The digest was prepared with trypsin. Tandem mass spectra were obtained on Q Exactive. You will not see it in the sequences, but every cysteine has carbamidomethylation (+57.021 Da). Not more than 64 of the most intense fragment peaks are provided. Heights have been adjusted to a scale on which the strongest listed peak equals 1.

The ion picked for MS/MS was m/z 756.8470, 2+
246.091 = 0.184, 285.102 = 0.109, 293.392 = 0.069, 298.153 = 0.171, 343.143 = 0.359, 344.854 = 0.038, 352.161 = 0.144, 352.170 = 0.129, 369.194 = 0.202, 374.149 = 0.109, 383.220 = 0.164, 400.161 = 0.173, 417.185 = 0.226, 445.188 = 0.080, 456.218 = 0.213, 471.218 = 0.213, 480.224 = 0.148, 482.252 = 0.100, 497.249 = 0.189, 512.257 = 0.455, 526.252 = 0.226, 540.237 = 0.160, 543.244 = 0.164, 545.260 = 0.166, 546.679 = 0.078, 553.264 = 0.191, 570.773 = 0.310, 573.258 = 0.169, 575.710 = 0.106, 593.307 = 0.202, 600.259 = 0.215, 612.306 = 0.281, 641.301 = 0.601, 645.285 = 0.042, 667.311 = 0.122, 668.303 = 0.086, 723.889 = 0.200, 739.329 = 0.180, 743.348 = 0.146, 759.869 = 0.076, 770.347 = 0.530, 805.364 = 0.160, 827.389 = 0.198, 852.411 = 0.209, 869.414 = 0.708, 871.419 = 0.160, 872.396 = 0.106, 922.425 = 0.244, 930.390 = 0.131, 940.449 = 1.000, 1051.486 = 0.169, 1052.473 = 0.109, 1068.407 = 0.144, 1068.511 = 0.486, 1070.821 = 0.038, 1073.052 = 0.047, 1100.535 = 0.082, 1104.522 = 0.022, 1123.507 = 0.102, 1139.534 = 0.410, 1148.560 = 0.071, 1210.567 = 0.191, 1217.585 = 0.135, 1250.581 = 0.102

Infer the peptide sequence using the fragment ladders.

The precursor's neutral mass is 1511.679 Da, given m/z 756.8470 and charge 2+.

y ladder from the C-terminus, baseline water + proton = 19.018:
y(n) 383.220: +364.202 = an unread stretch
y(n) 512.257: +129.037 = E
y(n) 641.301: +129.044 = E
y(n) 770.347: +129.046 = E
y(n) 869.414: +99.067 = V
y(n) 940.449: +71.035 = A
y(n) 1068.511: +128.062 = Q
y(n) 1139.534: +71.023 = A
y(n) 1210.567: +71.033 = A
Last y ion to MH+: 302.12 = an unread stretch

b ions in order from the N-terminus, measured from a proton (1.007):
b(n) 246.091: +245.084 = a gap consistent with M + N
b(n) 374.149: +128.058 = a gap consistent with Q, or A + G
b(n) 445.188: +71.039 = A
b(n) 743.348: +298.160 = an unread stretch
b(n) 872.396: +129.048 = E

Given the precursor mass, the b ion at 246.091 and the y ion at 1210.567 break bonds that are 57.04 apart: G

From these steps alone: (245.084 Da)GAAQAVEEE(364.202 Da).

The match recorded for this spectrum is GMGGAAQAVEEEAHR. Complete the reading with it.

245.084 Da is GMG, whose residues add up to 245.083.
364.202 Da is AHR, whose residues add up to 364.197.
Calculated mass 1511.679 Da; observed 1511.679 Da.

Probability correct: 0.99
Peak labels: b3 = 246.09; b4-H2O = 285.10; b5 = 374.15; y3 = 383.22; b6 = 445.19; y4 = 512.26; y9-NH3 2+ = 526.25; y5 = 641.30; b9 = 743.35; y6 = 770.35; y7 = 869.41; b10 = 872.40; y8-H2O = 922.43; y8 = 940.45; y9-NH3 = 1051.49; y9 = 1068.51; y10 = 1139.53; y11 = 1210.57; y12-NH3 = 1250.58